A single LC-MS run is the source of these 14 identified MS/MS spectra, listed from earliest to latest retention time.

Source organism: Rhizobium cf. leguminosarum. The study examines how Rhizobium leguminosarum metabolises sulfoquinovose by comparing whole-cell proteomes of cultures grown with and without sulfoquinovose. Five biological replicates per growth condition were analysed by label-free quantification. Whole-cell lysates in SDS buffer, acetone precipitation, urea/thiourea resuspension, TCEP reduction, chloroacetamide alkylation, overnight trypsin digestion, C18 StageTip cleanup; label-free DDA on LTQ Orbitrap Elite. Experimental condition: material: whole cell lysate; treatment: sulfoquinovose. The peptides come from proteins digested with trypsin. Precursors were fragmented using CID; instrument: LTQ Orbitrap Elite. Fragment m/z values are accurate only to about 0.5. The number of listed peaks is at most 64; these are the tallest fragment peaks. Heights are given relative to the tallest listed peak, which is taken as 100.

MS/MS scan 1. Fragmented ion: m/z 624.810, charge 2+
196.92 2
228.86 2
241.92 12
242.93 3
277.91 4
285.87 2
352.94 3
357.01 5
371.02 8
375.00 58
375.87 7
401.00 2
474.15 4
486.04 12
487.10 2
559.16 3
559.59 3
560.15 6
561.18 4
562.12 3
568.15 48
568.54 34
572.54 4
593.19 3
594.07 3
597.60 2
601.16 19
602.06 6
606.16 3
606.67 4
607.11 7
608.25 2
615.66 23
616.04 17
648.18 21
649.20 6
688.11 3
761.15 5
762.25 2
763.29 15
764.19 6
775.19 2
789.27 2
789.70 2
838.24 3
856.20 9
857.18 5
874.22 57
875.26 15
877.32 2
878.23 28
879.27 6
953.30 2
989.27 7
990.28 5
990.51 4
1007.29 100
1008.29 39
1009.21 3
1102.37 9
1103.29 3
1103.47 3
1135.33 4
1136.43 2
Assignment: IKEDDSSVPMK, near certain, 99%
Ions assigned:
m/z 1007.29: y9+
m/z 375.00: y3+
m/z 874.22: b8+
m/z 568.15: y10++
m/z 1008.29: y9+ iso1
m/z 878.23: y8+
m/z 615.66: p-H2O++
m/z 648.18: y6+
m/z 601.16: b5+
m/z 875.26: b8+ iso1
m/z 763.29: y7+
m/z 241.92: b2+
m/z 486.04: b4+
m/z 1102.37: b10+
m/z 856.20: b8-H2O+
m/z 371.02: b3+
m/z 375.87: y3+ iso1
m/z 989.27: y9-H2O+
m/z 602.06: b5+ iso1
m/z 879.27: y8+ iso1
m/z 764.19: y7+ iso1
m/z 649.20: y6+ iso1
m/z 357.01: y3-H2O+
m/z 474.15: y4+
m/z 277.91: y2+
m/z 1135.33: y10+
m/z 688.11: b6+
m/z 1103.29: b10+ iso1
m/z 487.10: b4+ iso1
m/z 953.30: b9-H2O+
m/z 1136.43: y10+ iso1
m/z 775.19: b7+

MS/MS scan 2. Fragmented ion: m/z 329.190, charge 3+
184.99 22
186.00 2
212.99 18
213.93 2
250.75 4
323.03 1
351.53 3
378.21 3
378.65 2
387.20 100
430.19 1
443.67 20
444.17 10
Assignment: VLASFGHVR, very likely, 90%
Ions assigned:
m/z 387.20: y7++
m/z 184.99: a2+
m/z 443.67: y8++
m/z 212.99: b2+
m/z 250.75: b5-H2O++
m/z 351.53: y6++
m/z 378.21: y7-H2O++

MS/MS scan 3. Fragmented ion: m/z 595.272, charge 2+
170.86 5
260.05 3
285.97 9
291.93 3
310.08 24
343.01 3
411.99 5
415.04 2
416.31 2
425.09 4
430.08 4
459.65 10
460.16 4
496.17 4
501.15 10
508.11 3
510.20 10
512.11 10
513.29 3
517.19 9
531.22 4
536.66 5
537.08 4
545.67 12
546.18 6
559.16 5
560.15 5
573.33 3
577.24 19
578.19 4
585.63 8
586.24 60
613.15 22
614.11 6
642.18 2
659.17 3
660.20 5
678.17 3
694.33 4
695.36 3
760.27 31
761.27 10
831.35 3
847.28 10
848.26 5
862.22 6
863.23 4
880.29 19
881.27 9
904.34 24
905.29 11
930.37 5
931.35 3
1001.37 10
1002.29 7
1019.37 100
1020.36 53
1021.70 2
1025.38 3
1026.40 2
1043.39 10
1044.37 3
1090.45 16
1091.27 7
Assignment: VADGSFTSDYK, near certain, 99%
Ions assigned:
m/z 1019.37: y9+
m/z 586.24: p-H2O++
m/z 1020.36: y9+ iso1
m/z 760.27: y6+
m/z 310.08: y2+
m/z 904.34: y8+
m/z 613.15: y5+
m/z 577.24: b6+
m/z 880.29: b9+
m/z 1090.45: y10+
m/z 545.67: y10++
m/z 905.29: y8+ iso1
m/z 501.15: y9-H2O++
m/z 847.28: y7+
m/z 510.20: y9++
m/z 761.27: y6+ iso1
m/z 1001.37: y9-H2O+
m/z 512.11: y4+
m/z 1043.39: b10+
m/z 881.27: b9+ iso1
m/z 285.97: b3+
m/z 1091.27: y10+ iso1
m/z 862.22: b9-H2O+
m/z 614.11: y5+ iso1
m/z 848.26: y7+ iso1
m/z 660.20: b7-H2O+
m/z 559.16: b6-H2O+
m/z 425.09: y3+
m/z 430.08: b5+
m/z 863.23: b9-H2O+ iso1
m/z 578.19: b6+ iso1
m/z 513.29: y4+ iso1
m/z 343.01: b4+
m/z 1025.38: b10-H2O+
m/z 678.17: b7+
m/z 1044.37: b10+ iso1
m/z 1026.40: b10-H2O+ iso1

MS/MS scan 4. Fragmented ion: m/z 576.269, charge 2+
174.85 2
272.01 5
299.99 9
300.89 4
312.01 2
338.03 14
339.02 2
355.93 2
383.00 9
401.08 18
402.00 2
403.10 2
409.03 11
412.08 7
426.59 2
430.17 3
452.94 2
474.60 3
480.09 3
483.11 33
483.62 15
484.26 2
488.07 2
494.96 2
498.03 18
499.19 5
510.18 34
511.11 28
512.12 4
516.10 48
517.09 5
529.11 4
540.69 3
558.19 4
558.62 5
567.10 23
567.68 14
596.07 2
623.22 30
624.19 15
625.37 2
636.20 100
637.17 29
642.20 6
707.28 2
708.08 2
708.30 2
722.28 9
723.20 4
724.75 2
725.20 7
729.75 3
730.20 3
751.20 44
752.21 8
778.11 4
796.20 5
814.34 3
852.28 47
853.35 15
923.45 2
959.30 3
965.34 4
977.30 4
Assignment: ADITDPSNYR, near certain, 99%
Ions assigned:
m/z 636.20: y5+
m/z 516.10: b5+
m/z 852.28: y7+
m/z 751.20: y6+
m/z 483.11: y8++
m/z 637.17: y5+ iso1
m/z 567.10: p-H2O++
m/z 498.03: b5-H2O+
m/z 401.08: b4+
m/z 853.35: y7+ iso1
m/z 338.03: y2+
m/z 383.00: b4-H2O+
m/z 299.99: b3+
m/z 752.21: y6+ iso1
m/z 517.09: b5+ iso1
m/z 272.01: a3+
m/z 796.20: b8-H2O+
m/z 499.19: b5-H2O+ iso1
m/z 965.34: y8+
m/z 977.30: b9+
m/z 540.69: y9++
m/z 814.34: b8+
m/z 959.30: b9-H2O+
m/z 402.00: b4+ iso1

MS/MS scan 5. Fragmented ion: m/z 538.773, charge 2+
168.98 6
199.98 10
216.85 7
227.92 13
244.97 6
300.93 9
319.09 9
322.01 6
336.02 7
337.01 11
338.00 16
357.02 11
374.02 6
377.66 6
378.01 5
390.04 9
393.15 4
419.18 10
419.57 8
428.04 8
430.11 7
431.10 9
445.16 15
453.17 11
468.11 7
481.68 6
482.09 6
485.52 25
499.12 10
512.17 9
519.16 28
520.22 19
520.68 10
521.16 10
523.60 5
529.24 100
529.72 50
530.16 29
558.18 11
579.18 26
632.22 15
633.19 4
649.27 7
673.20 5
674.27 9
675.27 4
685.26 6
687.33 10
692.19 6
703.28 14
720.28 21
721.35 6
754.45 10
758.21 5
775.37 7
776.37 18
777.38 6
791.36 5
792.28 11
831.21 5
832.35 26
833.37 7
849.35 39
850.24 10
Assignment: LMEAIEASGR, near certain, 99%
Ions assigned:
m/z 529.72: p-H2O++
m/z 519.16: y5+
m/z 832.35: y8+
m/z 632.22: y6+
m/z 445.16: b4+
m/z 703.28: y7+
m/z 558.18: b5+
m/z 687.33: b6+
m/z 390.04: y4+
m/z 319.09: y3+
m/z 833.37: y8+ iso1
m/z 244.97: b2+
m/z 374.02: b3+
m/z 685.26: y7-H2O+
m/z 758.21: b7+
m/z 633.19: y6+ iso1

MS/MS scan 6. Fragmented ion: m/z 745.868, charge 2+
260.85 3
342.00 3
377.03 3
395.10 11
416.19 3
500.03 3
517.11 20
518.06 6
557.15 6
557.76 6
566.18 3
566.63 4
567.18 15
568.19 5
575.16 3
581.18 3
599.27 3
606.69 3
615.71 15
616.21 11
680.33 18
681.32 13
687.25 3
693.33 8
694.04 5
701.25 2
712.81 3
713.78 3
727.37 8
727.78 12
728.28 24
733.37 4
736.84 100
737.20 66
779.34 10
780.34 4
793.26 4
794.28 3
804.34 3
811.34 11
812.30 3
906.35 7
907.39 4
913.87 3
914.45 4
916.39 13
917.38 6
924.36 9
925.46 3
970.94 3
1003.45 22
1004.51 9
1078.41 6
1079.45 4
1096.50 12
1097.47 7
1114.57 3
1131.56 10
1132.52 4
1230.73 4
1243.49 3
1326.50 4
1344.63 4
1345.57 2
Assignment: EMVQSHVLGDFTK, near certain, 99%
Ions assigned:
m/z 736.84: p-H2O++
m/z 1003.45: y9+
m/z 680.33: y6+
m/z 567.18: y5+
m/z 615.71: y11++
m/z 916.39: y8+
m/z 1096.50: b10+
m/z 811.34: b7+
m/z 395.10: y3+
m/z 1131.56: y10+
m/z 779.34: y7+
m/z 924.36: b8+
m/z 1004.51: y9+ iso1
m/z 906.35: b8-H2O+
m/z 1097.47: b10+ iso1
m/z 917.38: y8+ iso1
m/z 557.15: b5-H2O+
m/z 1078.41: b10-H2O+
m/z 568.19: y5+ iso1
m/z 780.34: y7+ iso1
m/z 793.26: b7-H2O+
m/z 1326.50: b12-H2O+
m/z 1132.52: y10+ iso1
m/z 1114.57: y10-NH3+
m/z 342.00: b3-H2O+
m/z 566.18: y10++
m/z 812.30: b7+ iso1
m/z 925.46: b8+ iso1
m/z 1243.49: b11+
m/z 575.16: b5+

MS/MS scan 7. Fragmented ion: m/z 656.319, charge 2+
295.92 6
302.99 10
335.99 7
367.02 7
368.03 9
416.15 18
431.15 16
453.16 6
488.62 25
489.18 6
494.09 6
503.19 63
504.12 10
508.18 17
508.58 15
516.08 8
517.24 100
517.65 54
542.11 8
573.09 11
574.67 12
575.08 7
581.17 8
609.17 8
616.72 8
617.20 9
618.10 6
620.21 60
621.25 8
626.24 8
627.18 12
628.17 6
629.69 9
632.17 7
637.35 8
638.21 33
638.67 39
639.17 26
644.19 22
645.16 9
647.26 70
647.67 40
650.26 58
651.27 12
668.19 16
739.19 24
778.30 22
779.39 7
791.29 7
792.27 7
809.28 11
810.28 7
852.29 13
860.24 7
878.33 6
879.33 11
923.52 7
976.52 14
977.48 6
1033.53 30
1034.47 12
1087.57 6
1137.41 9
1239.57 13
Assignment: YDGPTQFSLQR, near certain, 99%
Ions assigned:
m/z 517.24: y9++
m/z 647.26: p-H2O++
m/z 503.19: y4+
m/z 650.26: y5+
m/z 1033.53: y9+
m/z 488.62: y8++
m/z 644.19: b6-H2O+
m/z 778.30: y6+
m/z 416.15: y3+
m/z 508.18: y9-H2O++
m/z 431.15: y7-H2O++
m/z 976.52: y8+
m/z 651.27: y5+ iso1
m/z 1034.47: y9+ iso1
m/z 574.67: y10++
m/z 809.28: b7+
m/z 879.33: y7+
m/z 504.12: y4+ iso1
m/z 302.99: y2+
m/z 1137.41: b10+
m/z 516.08: b5-H2O+
m/z 810.28: b7+ iso1
m/z 632.17: y5-H2O+
m/z 779.39: y6+ iso1
m/z 792.27: b7-NH3+
m/z 791.29: b7-H2O+
m/z 335.99: b3+
m/z 878.33: b8-H2O+
m/z 977.48: y8+ iso1

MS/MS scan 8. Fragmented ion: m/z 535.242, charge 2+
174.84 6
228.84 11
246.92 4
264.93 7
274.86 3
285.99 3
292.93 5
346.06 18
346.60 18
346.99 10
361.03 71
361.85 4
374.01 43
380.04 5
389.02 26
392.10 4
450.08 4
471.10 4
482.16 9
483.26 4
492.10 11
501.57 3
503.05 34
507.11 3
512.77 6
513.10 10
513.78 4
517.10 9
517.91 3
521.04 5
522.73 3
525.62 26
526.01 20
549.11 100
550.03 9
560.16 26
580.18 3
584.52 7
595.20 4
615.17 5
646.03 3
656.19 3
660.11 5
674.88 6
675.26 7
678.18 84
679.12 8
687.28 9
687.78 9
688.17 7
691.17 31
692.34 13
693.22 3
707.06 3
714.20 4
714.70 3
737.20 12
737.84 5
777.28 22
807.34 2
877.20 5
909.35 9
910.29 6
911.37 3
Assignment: EYVEGMWR, near certain, 99%
Ions assigned:
m/z 549.11: y4+
m/z 678.18: y5+
m/z 361.03: y2+
m/z 374.01: b3-H2O+
m/z 503.05: b4-H2O+
m/z 691.17: b6-H2O+
m/z 389.02: y6++
m/z 560.16: b5-H2O+
m/z 777.28: y6+
m/z 526.01: p-H2O++
m/z 692.34: b6-H2O+ iso1
m/z 492.10: y3+
m/z 550.03: y4+ iso1
m/z 679.12: y5+ iso1
m/z 264.93: a2+
m/z 877.20: b7-H2O+
m/z 660.11: y5-H2O+
m/z 521.04: b4+
m/z 292.93: b2+
m/z 361.85: y2+ iso1
m/z 392.10: b3+

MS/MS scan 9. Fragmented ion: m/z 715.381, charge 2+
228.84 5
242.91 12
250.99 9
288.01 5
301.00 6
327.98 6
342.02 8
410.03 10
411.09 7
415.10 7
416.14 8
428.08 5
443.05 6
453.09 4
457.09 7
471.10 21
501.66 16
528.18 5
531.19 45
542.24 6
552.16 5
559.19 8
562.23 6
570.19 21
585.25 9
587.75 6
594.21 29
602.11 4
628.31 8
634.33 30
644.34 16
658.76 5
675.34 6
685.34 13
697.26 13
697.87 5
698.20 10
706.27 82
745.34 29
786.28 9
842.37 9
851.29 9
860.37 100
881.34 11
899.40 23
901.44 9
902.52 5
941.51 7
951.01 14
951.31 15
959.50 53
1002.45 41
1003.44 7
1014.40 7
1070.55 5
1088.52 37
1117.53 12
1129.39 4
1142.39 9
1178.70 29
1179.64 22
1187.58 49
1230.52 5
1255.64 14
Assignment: IEVEVDTLDQLR, near certain, 99%
Ions assigned:
m/z 860.37: y7+
m/z 706.27: p-H2O++
m/z 959.50: y8+
m/z 1187.58: y10+
m/z 531.19: y4+
m/z 1088.52: y9+
m/z 594.21: y10++
m/z 745.34: y6+
m/z 899.40: b8+
m/z 570.19: b5+
m/z 471.10: b4+
m/z 644.34: y5+
m/z 1255.64: b11+
m/z 685.34: b6+
m/z 242.91: b2+
m/z 881.34: b8-H2O+
m/z 1142.39: b10+
m/z 786.28: b7+
m/z 585.25: y10-H2O++
m/z 842.37: y7-H2O+
m/z 342.02: b3+
m/z 416.14: y3+
m/z 941.51: y8-H2O+
m/z 1014.40: b9+
m/z 542.24: a5+
m/z 552.16: b5-H2O+
m/z 288.01: y2+
m/z 1070.55: y9-H2O+
m/z 658.76: y11++
m/z 453.09: b4-H2O+

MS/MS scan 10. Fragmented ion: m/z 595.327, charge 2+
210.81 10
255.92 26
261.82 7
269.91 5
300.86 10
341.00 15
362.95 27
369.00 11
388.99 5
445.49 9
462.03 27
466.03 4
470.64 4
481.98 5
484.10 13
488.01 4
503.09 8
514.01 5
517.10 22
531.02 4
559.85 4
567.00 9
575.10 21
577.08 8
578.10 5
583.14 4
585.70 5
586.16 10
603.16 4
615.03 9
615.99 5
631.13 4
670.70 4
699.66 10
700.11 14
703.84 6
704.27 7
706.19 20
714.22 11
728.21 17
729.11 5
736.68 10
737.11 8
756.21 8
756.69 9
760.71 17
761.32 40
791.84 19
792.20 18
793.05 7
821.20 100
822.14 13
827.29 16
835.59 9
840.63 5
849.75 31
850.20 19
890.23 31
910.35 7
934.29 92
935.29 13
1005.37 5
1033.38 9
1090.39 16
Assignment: VGVIDMLVTDK, near certain, 99%
Ions assigned:
m/z 821.20: y7+
m/z 934.29: y8+
m/z 362.95: y3+
m/z 462.03: y4+
m/z 255.92: b3+
m/z 517.10: y9++
m/z 575.10: y5+
m/z 706.19: y6+
m/z 728.21: b7+
m/z 1090.39: y10+
m/z 827.29: b8+
m/z 341.00: a4+
m/z 935.29: y8+ iso1
m/z 484.10: b5+
m/z 822.14: y7+ iso1
m/z 369.00: b4+
m/z 586.16: p-H2O++
m/z 615.03: b6+
m/z 1033.38: y9+
m/z 910.35: b9-H2O+
m/z 261.82: y2+
m/z 615.99: b6+ iso1
m/z 729.11: b7+ iso1
m/z 466.03: b5-H2O+

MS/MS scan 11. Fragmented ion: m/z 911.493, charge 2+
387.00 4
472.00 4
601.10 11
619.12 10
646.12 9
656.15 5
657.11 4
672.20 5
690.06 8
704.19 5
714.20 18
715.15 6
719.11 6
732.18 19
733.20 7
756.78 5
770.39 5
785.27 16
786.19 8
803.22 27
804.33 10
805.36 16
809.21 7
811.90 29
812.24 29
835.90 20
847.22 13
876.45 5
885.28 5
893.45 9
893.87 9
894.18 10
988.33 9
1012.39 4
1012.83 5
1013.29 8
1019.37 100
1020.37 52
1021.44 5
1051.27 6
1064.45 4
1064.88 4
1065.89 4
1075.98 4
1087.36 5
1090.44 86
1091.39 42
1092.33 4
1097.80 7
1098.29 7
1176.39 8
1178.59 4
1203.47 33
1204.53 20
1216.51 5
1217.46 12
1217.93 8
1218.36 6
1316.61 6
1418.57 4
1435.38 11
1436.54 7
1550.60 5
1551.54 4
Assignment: FGAETLIAPLYGNLSQK, very likely, 90%
Ions assigned:
m/z 1019.37: y9+
m/z 1090.44: y10+
m/z 1020.37: y9+ iso1
m/z 1091.39: y10+ iso1
m/z 1203.47: y11+
m/z 803.22: b8+
m/z 1204.53: y11+ iso1
m/z 732.18: b7+
m/z 714.20: b7-H2O+
m/z 785.27: b8-H2O+
m/z 601.10: b6-H2O+
m/z 619.12: b6+
m/z 804.33: b8+ iso1
m/z 646.12: y6+
m/z 786.19: b8-H2O+ iso1
m/z 1013.29: b10+
m/z 1176.39: b11+
m/z 733.20: b7+ iso1
m/z 809.21: y7+
m/z 1316.61: y12+
m/z 704.19: a7+
m/z 387.00: b4-H2O+

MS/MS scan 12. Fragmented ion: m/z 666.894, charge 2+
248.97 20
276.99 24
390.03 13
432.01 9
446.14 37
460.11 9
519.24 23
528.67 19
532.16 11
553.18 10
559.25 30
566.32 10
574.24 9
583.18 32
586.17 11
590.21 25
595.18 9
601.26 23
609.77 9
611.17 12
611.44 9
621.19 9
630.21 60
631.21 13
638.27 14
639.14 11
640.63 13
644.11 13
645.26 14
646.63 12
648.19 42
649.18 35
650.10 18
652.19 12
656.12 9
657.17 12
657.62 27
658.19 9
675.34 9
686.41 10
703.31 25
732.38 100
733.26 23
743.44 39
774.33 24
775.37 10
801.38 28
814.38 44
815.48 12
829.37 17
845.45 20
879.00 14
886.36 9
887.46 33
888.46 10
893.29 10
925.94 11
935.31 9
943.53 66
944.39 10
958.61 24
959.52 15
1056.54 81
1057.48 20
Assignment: YLIEALALDIAK, near certain, 99%
Ions assigned:
m/z 1056.54: y10+
m/z 943.53: y9+
m/z 630.21: y6+
m/z 814.38: y8+
m/z 743.44: y7+
m/z 446.14: y4+
m/z 887.46: b8+
m/z 559.25: y5+
m/z 703.31: b6+
m/z 590.21: b5+
m/z 276.99: b2+
m/z 774.33: b7+
m/z 519.24: b4+
m/z 248.97: a2+
m/z 1057.48: y10+ iso1
m/z 631.21: y6+ iso1
m/z 390.03: b3+
m/z 815.48: y8+ iso1
m/z 775.37: b7+ iso1
m/z 888.46: b8+ iso1
m/z 944.39: y9+ iso1
m/z 675.34: a6+

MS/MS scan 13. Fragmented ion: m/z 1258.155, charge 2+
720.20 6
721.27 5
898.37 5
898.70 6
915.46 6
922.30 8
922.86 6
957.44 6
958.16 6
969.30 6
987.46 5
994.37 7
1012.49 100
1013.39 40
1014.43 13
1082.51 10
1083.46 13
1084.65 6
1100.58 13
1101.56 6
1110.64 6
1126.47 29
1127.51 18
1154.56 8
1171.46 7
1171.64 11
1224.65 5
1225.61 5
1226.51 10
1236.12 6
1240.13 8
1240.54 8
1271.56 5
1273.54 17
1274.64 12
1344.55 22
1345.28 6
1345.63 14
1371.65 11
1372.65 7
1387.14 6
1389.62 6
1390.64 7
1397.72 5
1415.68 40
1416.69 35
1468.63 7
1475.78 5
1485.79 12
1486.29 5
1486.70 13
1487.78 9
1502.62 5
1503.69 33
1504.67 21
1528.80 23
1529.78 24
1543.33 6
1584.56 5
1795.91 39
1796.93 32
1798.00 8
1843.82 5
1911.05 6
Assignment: YDLLTNPGLIAAFNPPTELGSPSK, very likely, 90%
Ions assigned:
m/z 1012.49: y10+
m/z 1013.39: y10+ iso1
m/z 1415.68: y14+
m/z 1795.91: y18+
m/z 1416.69: y14+ iso1
m/z 1503.69: b14+
m/z 1796.93: y18+ iso1
m/z 1126.47: y11+
m/z 1529.78: y15+ iso1
m/z 1528.80: y15+
m/z 1344.55: y13+
m/z 1504.67: b14+ iso1
m/z 1127.51: y11+ iso1
m/z 1273.54: y12+
m/z 1486.70: b14-NH3+
m/z 1083.46: b10-NH3+
m/z 1100.58: b10+
m/z 1274.64: y12+ iso1
m/z 1485.79: b14-H2O+
m/z 1371.65: b13-H2O+
m/z 1171.64: b11+
m/z 1082.51: b10-H2O+
m/z 1487.78: b14-NH3+ iso1
m/z 1154.56: b11-NH3+
m/z 1911.05: b18-NH3+
m/z 1101.56: b10+ iso1
m/z 1084.65: b10-NH3+ iso1
m/z 1389.62: b13+
m/z 720.20: b6+
m/z 915.46: y9+
m/z 987.46: b9+
m/z 1475.78: a14+
m/z 1225.61: b12-NH3+
m/z 1224.65: b12-H2O+
m/z 1397.72: y14-H2O+

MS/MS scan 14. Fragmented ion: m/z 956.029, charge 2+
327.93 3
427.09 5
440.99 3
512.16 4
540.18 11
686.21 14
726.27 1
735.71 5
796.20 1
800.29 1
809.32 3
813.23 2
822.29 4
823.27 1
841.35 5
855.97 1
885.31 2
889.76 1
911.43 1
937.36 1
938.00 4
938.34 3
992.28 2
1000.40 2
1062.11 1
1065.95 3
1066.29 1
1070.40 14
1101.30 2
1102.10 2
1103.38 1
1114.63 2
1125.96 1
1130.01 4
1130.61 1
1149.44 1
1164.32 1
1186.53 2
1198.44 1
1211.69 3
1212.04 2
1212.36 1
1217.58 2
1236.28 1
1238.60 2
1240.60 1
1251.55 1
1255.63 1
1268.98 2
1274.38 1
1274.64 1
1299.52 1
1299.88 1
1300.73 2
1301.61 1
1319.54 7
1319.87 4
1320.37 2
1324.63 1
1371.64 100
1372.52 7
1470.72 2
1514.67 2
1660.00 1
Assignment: LDVLVPGFPEGLASLVER, very likely, 90%
Ions assigned:
m/z 1371.64: y13+
m/z 686.21: y13++
m/z 1070.40: y10+
m/z 540.18: b5+
m/z 1372.52: y13+ iso1
m/z 735.71: y14++
m/z 841.35: b8+
m/z 512.16: a5+
m/z 440.99: b4+
m/z 327.93: b3+
m/z 938.34: b9+
m/z 1470.72: y14+